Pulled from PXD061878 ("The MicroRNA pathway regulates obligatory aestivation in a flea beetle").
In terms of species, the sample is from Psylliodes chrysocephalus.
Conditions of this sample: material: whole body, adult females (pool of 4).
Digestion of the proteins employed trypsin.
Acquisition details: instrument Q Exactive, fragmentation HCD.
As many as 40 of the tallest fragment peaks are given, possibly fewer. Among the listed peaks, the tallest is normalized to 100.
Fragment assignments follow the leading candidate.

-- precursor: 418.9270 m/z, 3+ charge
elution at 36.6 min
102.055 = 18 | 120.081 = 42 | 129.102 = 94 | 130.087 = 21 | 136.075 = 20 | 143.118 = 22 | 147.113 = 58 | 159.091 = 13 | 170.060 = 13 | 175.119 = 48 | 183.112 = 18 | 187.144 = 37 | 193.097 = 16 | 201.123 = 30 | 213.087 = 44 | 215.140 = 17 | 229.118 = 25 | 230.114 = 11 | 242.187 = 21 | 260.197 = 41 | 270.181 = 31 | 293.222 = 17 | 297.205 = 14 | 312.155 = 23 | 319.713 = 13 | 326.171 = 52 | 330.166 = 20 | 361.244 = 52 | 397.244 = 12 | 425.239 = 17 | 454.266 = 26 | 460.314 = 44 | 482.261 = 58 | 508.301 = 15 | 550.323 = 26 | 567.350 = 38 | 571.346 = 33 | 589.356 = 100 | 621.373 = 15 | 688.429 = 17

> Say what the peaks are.
147.113,y1
260.197,y2
361.244,y3
460.314,y4
589.356,y5
688.429,y6
571.346,y10++
242.187,b2
454.266,b4
567.350,b5
129.102,y1-H2O
130.087,y1-NH3
550.323,b5-NH3
312.155,internal EVT-H2O
326.171,internal PDL
330.166,internal EVT
425.239,internal PDLV
102.055,immonium E

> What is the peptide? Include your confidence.
LKPDLVEVTLK - firm, 99%

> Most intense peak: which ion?
The ion y5 accounts for m/z 589.356: the last 5 residues (EVTLK), charge 1+.